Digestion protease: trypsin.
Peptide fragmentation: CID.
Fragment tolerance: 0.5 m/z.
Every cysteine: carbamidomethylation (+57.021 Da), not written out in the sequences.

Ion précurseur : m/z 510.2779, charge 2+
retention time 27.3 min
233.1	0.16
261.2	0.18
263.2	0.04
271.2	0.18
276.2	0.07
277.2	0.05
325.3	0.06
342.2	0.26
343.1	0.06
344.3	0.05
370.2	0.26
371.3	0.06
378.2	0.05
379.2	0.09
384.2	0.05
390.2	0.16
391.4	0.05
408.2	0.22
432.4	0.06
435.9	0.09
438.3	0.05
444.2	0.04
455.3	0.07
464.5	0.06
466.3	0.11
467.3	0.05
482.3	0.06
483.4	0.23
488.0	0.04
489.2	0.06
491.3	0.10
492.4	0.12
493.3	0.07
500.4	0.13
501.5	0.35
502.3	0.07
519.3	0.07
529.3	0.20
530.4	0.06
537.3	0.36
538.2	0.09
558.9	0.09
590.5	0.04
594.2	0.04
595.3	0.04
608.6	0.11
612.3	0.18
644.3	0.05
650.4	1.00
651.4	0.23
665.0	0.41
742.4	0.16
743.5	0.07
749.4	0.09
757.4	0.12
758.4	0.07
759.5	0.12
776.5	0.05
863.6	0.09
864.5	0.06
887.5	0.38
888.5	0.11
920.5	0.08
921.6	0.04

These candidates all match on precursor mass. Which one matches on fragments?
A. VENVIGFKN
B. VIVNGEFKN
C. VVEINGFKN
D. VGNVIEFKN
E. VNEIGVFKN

Option D, VGNVIEFKN.

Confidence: near certain, 99%
Fragment ions: 261.2 = y_2, 408.2 = y_3, 537.3 = y_4, 650.4 = y_5, 749.4 = y_6, 863.6 = y_7, 432.4 = y_7^2, 920.5 = y_8, 271.2 = b_3, 370.2 = b_4, 483.4 = b_5, 612.3 = b_6, 759.5 = b_7, 887.5 = b_8, 390.2 = y_3-18, 519.3 = y_4-18, 466.3 = b_5-17, 595.3 = b_6-17, 742.4 = b_7-17, 455.3 = a_5, 501.5 = prec-18^2, 371.3 = b_4 M+1, 391.4 = y_3-18 M+1, 538.2 = y_4 M+1, 651.4 = y_5 M+1, 743.5 = b_7-17 M+1, 864.5 = y_7 M+1, 888.5 = b_8 M+1, 921.6 = y_8 M+1